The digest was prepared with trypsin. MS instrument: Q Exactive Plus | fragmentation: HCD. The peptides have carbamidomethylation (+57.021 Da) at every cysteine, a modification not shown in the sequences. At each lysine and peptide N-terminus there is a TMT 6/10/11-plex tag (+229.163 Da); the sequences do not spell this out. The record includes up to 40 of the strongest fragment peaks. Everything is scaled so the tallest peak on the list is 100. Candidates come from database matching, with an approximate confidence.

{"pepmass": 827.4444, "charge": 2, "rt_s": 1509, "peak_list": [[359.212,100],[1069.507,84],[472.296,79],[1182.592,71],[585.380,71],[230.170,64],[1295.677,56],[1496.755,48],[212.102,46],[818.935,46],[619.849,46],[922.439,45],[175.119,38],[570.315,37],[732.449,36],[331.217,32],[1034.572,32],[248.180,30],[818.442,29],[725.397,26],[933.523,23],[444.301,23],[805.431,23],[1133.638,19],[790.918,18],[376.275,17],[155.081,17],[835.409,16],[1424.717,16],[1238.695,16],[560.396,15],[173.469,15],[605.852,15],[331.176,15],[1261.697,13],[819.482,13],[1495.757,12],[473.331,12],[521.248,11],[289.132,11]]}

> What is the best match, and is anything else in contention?
#1 EIIFSNTVQSMR - 0.99

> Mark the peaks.
| m/z | ion |
|---|---|
| 175.119 | y1+ |
| 230.170 | cleaved tag |
| 289.132 | y2-NH3+ |
| 331.217 | a1+ |
| 359.212 | b1+ |
| 444.301 | a2+ |
| 472.296 | b2+ |
| 521.248 | y4+ |
| 585.380 | b3+ |
| 732.449 | b4+ |
| 818.442 | precursor-H2O++ |
| 818.935 | precursor-NH3++ |
| 819.482 | b5+ |
| 835.409 | y7+ |
| 922.439 | y8+ |
| 933.523 | b6+ |
| 1034.572 | b7+ |
| 1069.507 | y9+ |
| 1133.638 | b8+ |
| 1182.592 | y10+ |
| 1261.697 | b9+ |
| 1295.677 | y11+ |

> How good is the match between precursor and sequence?
m/z (calc) = 827.4452; error = -1.0 ppm.

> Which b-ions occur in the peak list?
b1, b2, b3, b4, b5, b6, b7, b8 and b9.